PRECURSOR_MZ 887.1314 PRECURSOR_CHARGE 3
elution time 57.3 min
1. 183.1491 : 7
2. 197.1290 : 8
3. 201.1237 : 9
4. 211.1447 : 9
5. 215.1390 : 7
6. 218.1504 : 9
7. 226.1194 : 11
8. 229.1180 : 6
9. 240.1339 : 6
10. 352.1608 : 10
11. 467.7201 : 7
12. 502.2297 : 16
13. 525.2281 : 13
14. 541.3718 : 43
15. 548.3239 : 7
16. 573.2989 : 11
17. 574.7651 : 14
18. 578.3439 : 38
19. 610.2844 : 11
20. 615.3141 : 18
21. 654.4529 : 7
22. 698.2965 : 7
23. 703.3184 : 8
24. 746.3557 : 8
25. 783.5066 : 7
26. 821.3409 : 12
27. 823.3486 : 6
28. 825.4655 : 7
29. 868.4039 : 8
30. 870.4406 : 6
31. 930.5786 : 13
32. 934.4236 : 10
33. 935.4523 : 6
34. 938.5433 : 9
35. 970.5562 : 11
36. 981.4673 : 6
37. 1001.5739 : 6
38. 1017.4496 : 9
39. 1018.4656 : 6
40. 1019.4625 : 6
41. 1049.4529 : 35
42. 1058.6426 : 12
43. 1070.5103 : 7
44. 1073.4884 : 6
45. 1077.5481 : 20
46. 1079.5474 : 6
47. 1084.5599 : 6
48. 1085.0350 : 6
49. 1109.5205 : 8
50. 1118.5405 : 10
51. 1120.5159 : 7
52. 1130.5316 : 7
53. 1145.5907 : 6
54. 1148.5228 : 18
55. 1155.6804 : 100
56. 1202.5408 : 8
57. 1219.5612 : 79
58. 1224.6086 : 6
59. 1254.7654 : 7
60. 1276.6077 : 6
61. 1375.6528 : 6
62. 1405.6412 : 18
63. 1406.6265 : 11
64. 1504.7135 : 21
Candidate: HDVPEENIDVAWVPGAFEIPLIAK, secure, 99%
PTMs: none; Theoretical neutral mass: 2658.3694 Da; Precursor mass error: +1.1 ppm; Bond coverage: 14 of 23; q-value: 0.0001; Observed mass: 2658.372 Da
Explained peaks: 218.1504 [y(2)+], 541.3718 [y(5)+], 654.4529 [y(6)+], 783.5066 [y(7)+], 930.5786 [y(8)+], 1058.6426 [y(10)+], 1155.6804 [y(11)+], 578.3439 [y(11)++], 1254.7654 [y(12)+], 352.1608 [b(3)+], 821.3409 [b(7)+], 934.4236 [b(8)+], 467.7201 [b(8)++], 1049.4529 [b(9)+], 525.2281 [b(9)++], 1148.5228 [b(10)+], 574.7651 [b(10)++], 1219.5612 [b(11)+], 610.2844 [b(11)++], 1405.6412 [b(12)+], 703.3184 [b(12)++], 1504.7135 [b(13)+], 201.1237 [y(2)-NH3+], 1145.5907 [y(21)-H2O++], 1130.5316 [b(10)-H2O+], 1202.5408 [b(11)-NH3+], 183.1491 [int IP-CO], 197.1290 [int VP], 211.1447 [int IP], 226.1194 [int PGA], 229.1180 [int ID], 502.2297 [int PGAFE], 615.3141 [int PGAFEI], 698.2965 [int PEENID]

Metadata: The enzyme used for digestion was trypsin.